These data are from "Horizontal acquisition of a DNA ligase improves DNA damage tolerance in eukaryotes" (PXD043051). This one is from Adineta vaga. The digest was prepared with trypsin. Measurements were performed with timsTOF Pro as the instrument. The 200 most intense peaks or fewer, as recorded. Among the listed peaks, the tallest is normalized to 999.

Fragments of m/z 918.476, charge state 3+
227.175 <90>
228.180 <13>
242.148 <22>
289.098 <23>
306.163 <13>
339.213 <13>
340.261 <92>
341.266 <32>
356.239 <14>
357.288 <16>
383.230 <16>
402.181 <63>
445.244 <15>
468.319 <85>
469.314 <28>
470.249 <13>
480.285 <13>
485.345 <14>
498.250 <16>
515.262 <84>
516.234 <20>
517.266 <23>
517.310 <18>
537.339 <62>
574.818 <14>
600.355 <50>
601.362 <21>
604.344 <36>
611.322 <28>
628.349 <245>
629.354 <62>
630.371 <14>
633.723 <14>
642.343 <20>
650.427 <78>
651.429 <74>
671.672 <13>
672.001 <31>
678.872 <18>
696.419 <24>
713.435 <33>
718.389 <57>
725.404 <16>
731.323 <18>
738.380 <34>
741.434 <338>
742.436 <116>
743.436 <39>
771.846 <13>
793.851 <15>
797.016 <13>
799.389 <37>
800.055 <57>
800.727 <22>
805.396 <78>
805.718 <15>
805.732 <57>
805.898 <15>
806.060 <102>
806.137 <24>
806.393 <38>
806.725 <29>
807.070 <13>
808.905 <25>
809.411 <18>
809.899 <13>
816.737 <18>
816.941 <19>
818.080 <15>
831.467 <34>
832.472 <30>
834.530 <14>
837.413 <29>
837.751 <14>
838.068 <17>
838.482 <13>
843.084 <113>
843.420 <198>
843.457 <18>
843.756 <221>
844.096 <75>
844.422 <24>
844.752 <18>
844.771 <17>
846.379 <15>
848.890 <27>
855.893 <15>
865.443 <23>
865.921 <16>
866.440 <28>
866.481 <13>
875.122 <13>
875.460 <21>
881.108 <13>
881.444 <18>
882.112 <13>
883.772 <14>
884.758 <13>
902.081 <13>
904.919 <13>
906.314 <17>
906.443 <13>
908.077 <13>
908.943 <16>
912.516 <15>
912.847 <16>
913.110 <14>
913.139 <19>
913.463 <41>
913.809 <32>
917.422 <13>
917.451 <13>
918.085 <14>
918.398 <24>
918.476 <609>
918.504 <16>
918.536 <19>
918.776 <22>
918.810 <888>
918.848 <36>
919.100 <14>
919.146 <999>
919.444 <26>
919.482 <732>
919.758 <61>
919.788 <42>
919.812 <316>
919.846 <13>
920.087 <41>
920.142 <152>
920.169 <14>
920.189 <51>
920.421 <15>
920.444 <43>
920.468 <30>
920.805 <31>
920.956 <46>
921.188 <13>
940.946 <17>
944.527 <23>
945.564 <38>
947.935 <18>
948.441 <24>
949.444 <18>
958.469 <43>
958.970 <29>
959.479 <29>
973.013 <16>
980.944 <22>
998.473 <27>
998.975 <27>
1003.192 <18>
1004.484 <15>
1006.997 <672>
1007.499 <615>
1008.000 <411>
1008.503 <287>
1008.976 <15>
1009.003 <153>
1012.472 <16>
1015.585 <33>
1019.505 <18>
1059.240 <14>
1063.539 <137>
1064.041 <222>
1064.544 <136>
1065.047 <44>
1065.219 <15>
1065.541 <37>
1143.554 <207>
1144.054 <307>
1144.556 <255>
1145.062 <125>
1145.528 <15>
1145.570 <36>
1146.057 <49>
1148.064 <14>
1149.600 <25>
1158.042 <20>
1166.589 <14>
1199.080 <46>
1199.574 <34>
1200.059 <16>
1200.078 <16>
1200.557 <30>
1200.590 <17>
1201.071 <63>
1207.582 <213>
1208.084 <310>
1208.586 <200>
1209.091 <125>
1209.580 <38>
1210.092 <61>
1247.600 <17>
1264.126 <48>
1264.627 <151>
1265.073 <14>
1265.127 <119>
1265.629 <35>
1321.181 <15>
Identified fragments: y4 = 517.310; y5 +S = 604.344; y6 +N = 718.389; y7 +L = 831.467; y14^2+ = 808.905; y15^2+ +L = 865.443; y17^2+ +GE = 958.469; y18^2+ +P = 1006.997; y19^2+ +I = 1063.539; y20^2+ +C(cam) = 1143.554; y21^2+ +Q = 1207.582; y21^3+ = 805.396; y22^2+ +I = 1264.126; b2 +IL = 227.175; b3 +I = 340.261; b4 +Q = 468.319; b5 +C(cam) = 628.349; b6 +I = 741.434; b7 +P = 838.482; y18-NH3^2+ = 998.473; y21-NH3^2+ = 1199.080; b5-NH3 = 611.322; b21-H2O^2+ = 1166.589; a5 = 600.355; a6 = 713.435; precursor^3+ = 918.476; internal IQ = 242.148; internal QC(cam) = 289.098; internal IQC(cam) = 402.181; internal LIQC(cam) = 515.262; b2 iso1 = 228.180; b3 iso1 = 341.266; a5 iso1 = 601.362; b5 iso1 = 629.354; b6 iso1 = 742.436; b6 iso2 = 743.436; y21^3+ iso1 = 805.732; y21^3+ iso2 = 806.060; y21^3+ iso3 = 806.393; y14^2+ iso1 = 809.411; y7 iso1 = 832.472; y17^2+ iso1 = 958.970; y17^2+ iso2 = 959.479; y18-NH3^2+ iso1 = 998.975; y18^2+ iso1 = 1007.499; y18^2+ iso2 = 1008.000; y18^2+ iso3 = 1008.503; y19^2+ iso1 = 1064.041; y19^2+ iso2 = 1064.544; y19^2+ iso3 = 1065.047; y20^2+ iso1 = 1144.054; y20^2+ iso2 = 1144.556; y20^2+ iso3 = 1145.062; y21-NH3^2+ iso1 = 1199.574; y21-NH3^2+ iso2 = 1200.078; y21-NH3^2+ iso3 = 1200.590; y21^2+ iso1 = 1208.084; y21^2+ iso2 = 1208.586; y21^2+ iso3 = 1209.091
Candidate: ILIQC(cam)IPGELSMDHTTILNSLQTR [highly likely, 90%]
Mods: carbamidomethylation on C5 | Elemental formula: C118H201N33O38S2 | Matched intensity: 50% | Bond coverage: 12 of 23 | Precursor neutral mass: 2752.406 Da | Order taken from the database: G8-E9, S11-I17, L21-R24